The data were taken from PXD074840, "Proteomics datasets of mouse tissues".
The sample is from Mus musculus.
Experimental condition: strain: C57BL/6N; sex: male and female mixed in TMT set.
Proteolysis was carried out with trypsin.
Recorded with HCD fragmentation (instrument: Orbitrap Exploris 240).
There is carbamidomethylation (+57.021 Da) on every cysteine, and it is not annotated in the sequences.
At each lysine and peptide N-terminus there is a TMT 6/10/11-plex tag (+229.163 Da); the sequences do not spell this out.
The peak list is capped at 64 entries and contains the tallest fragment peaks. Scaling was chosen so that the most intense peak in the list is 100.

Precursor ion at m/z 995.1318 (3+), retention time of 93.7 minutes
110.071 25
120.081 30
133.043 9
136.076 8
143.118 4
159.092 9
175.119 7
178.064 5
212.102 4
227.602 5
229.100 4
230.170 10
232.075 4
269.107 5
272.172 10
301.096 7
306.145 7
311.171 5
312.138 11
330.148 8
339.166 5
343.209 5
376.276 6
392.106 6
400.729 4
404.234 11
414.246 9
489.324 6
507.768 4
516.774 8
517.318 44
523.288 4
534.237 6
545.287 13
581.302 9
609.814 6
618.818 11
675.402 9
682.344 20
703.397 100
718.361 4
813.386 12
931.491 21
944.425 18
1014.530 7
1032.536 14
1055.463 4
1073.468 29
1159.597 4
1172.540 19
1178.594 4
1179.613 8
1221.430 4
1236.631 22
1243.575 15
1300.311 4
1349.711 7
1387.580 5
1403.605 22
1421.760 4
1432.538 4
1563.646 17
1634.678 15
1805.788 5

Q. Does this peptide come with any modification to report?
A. The answer is no.

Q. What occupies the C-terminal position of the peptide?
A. Arginine (R).

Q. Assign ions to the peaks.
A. y1 +R (175.119) | y2 +P (272.172) | y3 +A (343.209) | y4 +A (414.246) | y5 +M (545.287) | y6 +H (682.344) | y7 +M (813.386) | y8 +M (944.425) | y9 +E (1073.468) | y10 +V (1172.540) | y11 +A (1243.575) | y12 +C (1403.605) | y13 +C (1563.646) | y14 +A (1634.678) | b2 +SS (404.234) | b3 +L (517.318) | b4 +W (703.397) | b6 +PM (931.491) | b7 +T (1032.536) | b8 +F (1179.613) | b9 +G (1236.631) | b10 +L (1349.711) | y9-H2O (1055.463) | b7-H2O (1014.530) | a3 (489.324) | a4 (675.402) | internal PM (229.100) | internal AC (232.075) | internal MH (269.107) | internal TFG (306.145) | internal PMT-H2O (312.138) | internal PMT (330.148) | internal ACC (392.106) | internal PMTFG (534.237) | imm. H (110.071) | imm. F (120.081) | imm. C(cam) (133.043) | imm. W (159.092) | cleaved tag (230.170)

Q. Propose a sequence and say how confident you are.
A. SSLWPMTFGLACCAVEMMHMAAPR [0.99]

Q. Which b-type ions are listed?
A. b2, b3, b4, b6, b7, b8, b9 and b10.

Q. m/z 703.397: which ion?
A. m/z 703.397: b4, the first 4 residues (SSLW), charge 1+.

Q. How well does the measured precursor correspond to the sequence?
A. Calculated m/z 995.1309 implies an error of +0.9 ppm.

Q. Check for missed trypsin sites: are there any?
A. Zero missed sites.